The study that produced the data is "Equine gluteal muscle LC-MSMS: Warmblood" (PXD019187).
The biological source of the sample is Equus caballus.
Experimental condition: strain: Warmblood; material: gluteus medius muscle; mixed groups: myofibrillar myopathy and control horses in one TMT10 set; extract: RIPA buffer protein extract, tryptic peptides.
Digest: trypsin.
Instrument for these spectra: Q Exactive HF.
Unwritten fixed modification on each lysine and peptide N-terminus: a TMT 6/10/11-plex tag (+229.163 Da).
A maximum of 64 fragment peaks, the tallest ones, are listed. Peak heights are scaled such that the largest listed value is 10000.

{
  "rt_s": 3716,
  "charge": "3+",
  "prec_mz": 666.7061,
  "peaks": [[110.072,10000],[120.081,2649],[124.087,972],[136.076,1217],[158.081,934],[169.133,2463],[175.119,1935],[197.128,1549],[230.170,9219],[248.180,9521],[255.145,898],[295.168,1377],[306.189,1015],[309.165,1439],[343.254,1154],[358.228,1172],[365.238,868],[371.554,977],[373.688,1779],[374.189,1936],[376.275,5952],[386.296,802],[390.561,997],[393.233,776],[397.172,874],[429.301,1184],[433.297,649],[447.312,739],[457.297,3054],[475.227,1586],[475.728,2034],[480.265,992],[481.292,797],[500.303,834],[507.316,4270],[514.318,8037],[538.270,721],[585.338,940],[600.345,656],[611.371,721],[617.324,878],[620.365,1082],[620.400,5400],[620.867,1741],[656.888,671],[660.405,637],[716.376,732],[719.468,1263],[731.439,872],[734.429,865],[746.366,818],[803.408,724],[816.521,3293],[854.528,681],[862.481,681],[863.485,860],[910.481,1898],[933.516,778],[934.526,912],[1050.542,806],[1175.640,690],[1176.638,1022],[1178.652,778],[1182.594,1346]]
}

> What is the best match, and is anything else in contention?
AGVGPPSDASNPVLMK (firm)

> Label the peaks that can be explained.
cleaved tag 230.170; b2 358.228; y1 376.275; int. PPSD 397.172; a3 429.301; b3 457.297; y2 507.316; b4 514.318; b5 611.371; y3 620.400; y4 719.468; y5 816.521; b8 910.481; b10-H2O 1050.542; b11 1182.594

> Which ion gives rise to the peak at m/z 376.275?
Assignment for m/z 376.275: y1, i.e. the last residue (K), charge 1+.